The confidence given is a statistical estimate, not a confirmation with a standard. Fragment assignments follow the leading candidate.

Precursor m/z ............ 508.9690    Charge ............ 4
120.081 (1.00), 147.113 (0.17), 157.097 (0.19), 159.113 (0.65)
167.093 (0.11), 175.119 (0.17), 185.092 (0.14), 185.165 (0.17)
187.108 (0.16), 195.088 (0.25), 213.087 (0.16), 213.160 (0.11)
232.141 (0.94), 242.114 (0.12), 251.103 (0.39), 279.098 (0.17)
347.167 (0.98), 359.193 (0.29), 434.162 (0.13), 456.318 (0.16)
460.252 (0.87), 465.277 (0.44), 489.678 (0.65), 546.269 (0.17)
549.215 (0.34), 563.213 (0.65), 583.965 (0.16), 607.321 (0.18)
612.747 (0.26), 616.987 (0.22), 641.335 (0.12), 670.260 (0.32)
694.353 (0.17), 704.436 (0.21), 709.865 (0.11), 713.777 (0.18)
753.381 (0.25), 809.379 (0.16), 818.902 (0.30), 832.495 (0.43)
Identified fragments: 175.119 = y1 | 232.141 = y2 | 347.167 = y3 | 460.252 = y4 | 607.321 = y5 | 694.353 = y6 | 809.379 = y7 | 195.088 = b2 | 489.678 = b8++ | 563.213 = b9++ | 612.747 = b10++ | 670.260 = b11++ | 713.777 = b12++ | 167.093 = a2 | 120.081 = imm(F)
First choice: GHGEDH[Carbamidomethyl]C[Carbamidomethyl]QFVDSFLDGR
Estimated confidence: about even
Other possibilities: GHGE[Carbamidomethyl]DHC[Carbamidomethyl]QFVDSFLDGR - less likely; [Carbamidomethyl]-GHGEDHC[Carbamidomethyl]QFVDSFLDGR - less likely
The site of the modification is ambiguous.

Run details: Species: Homo sapiens. Spatial proteomics of human lumbar intervertebral discs from a young and an aged cadaver, sampling 11 locations (outer and inner annulus fibrosus, nucleus pulposus and transition zone) across three disc levels to build a reference proteome and describe age-related changes. Sample details: material: intervertebral disc; extract: 4M guanidine hydrochloride extract, tryptic peptides; fraction: high pH reversed-phase fraction 2. The sample was digested using trypsin. Fragmentation by HCD; spectra measured on Orbitrap Fusion Lumos.